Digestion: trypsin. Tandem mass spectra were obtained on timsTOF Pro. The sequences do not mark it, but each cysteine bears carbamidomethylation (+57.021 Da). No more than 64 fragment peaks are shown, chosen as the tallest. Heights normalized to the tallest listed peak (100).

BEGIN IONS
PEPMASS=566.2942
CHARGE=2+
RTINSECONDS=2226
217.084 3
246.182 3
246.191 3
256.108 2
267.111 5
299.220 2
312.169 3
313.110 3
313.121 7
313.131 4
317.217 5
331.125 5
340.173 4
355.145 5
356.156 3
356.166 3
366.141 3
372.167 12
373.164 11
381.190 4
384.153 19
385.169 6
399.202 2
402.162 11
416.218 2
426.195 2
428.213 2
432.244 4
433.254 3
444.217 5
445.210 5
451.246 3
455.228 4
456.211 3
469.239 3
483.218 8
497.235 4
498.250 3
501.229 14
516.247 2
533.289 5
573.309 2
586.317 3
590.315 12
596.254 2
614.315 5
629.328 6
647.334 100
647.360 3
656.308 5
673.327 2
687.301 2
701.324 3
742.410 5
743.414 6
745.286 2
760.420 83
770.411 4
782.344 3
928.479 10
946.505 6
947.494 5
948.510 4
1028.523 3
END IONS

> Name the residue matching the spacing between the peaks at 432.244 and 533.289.
Delta = 101.045; match: threonine (T) (residue mass 101.048).

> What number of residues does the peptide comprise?
Peptide length = 11 residues.

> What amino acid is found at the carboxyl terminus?
Lysine [K].

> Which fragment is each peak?
y2: 246.182
y3: 317.217
y4: 432.244
y5: 533.289
y6: 590.315
y7: 647.334
y8: 760.420
y9: 946.505
b3: 372.167
y7-H2O: 629.328
y8-H2O: 742.410
y9-H2O: 928.479
b3-NH3: 355.145
int. GGTD: 331.125

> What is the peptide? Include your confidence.
NAWIGGTDAVK
Certainty: 99%

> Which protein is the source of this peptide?
C-type lectin domain-containing protein (A0A8C9XB63, Sander lucioperca), residues 100 to 110 (not unique: other genes encoding it, 4).